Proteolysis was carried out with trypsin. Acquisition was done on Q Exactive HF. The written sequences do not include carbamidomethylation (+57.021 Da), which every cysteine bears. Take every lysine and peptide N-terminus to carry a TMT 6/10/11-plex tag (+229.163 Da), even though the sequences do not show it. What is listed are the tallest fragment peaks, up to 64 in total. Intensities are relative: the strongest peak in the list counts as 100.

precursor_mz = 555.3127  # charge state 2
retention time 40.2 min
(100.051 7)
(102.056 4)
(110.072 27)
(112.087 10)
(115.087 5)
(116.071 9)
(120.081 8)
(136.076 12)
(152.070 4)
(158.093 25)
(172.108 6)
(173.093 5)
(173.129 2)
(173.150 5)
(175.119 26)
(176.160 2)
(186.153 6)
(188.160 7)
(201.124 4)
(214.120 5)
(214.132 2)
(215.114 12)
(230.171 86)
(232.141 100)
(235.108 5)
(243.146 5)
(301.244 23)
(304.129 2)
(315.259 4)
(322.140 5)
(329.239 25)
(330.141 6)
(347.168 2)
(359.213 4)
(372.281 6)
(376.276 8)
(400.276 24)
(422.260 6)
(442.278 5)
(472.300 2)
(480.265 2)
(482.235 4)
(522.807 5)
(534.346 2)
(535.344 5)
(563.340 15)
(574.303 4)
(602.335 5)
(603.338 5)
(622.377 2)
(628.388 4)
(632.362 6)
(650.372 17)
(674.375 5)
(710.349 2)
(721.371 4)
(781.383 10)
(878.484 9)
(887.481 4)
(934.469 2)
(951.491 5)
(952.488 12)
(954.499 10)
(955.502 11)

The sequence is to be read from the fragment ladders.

Charge 2+ and m/z 555.3127 put the neutral mass of the precursor at 1108.611 Da.

y series, read from the C-terminus, starting from water plus a proton (19.018):
y1 175.119: +156.101 = R
y2 232.141: +57.022 = G
y3 347.168: +115.027 = D
y ion 710.349: +363.181 = a stretch of undetermined residues
y ion 781.383: +71.034 = A
Beyond the last y ion, up to the whole peptide (MH+): 328.24 = V with the terminal +229.16

b series, N-terminal residue first, counted from a proton (1.007):
b1 329.239: +328.232 = V with the terminal +229.16
b2 400.276: +71.037 = A
b3 563.340: +163.064 = Y
b4 650.372: +87.032 = S
b6 878.484: +228.112 = a gap (could be D + L/I, or E + V, or M + P, in either order)
Remainder from the last b ion to MH+ minus water: 213.12 = a gap (could be G + R, or N + V, in either order)

b 650.372 plus y 347.168 differs from the neutral mass plus two protons by 113.09 = L/I

Matched to VAYSLDGR, 1108.608 Da calc. The steps do not tell L from I, so the letters chosen there are not shown by the ladders.

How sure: confident
Marked peaks:
m/z 175.119: y1
m/z 232.141: y2
m/z 347.168: y3
m/z 710.349: y6
m/z 781.383: y7
m/z 329.239: b1
m/z 400.276: b2
m/z 563.340: b3
m/z 650.372: b4
m/z 878.484: b6
m/z 158.093: y1-NH3
m/z 214.132: y2-H2O
m/z 215.114: y2-NH3
m/z 330.141: y3-NH3
m/z 632.362: b4-H2O
m/z 301.244: a1
m/z 372.281: a2
m/z 535.344: a3
m/z 622.377: a4
m/z 173.129: internal SL-CO
m/z 201.124: internal SL
m/z 235.108: internal AY
m/z 304.129: internal AYS-H2O
m/z 322.140: internal AYS
m/z 112.087: R-NH3 immonium
m/z 136.076: Y immonium
m/z 230.171: whole tag